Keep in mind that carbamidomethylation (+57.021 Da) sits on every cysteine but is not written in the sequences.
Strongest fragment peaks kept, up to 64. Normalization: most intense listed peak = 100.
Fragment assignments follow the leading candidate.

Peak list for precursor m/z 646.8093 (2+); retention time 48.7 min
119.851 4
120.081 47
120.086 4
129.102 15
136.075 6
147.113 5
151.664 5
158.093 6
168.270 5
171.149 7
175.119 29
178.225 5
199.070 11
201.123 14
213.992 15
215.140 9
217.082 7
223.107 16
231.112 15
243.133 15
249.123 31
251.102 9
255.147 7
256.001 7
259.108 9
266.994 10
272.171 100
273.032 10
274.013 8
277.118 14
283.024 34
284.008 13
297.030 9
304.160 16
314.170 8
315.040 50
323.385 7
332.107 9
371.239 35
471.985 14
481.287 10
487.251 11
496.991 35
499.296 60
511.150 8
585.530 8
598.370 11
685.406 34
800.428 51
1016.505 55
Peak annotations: 272.171 is y2+, 499.296 is y4+, 1016.505 is y9+, 800.428 is y7+, 120.081 is imm F, 371.239 is y3+, 685.406 is y6+, 249.123 is a2+, 175.119 is y1+, 277.118 is b2+, 598.370 is y5+, 199.070 is int(SE-H2O), 481.287 is y4-H2O+, 332.107 is int(SED), 259.108 is b2-H2O+, 255.147 is y2-NH3+, 217.082 is int(SE), 158.093 is y1-NH3+
Candidate: EFSEDSVQVPR (prob. 0.99)
Modifications: none; Chemical formula: C55H85N15O21; Share of listed intensity explained: 57%; Bond coverage: 8 of 10; Organism: Homo sapiens; Observed mass: 1291.604 Da; Residues the ladder does not order: E1-F2, S3-E4

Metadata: The sample was obtained from Homo sapiens. The fragments were produced by HCD.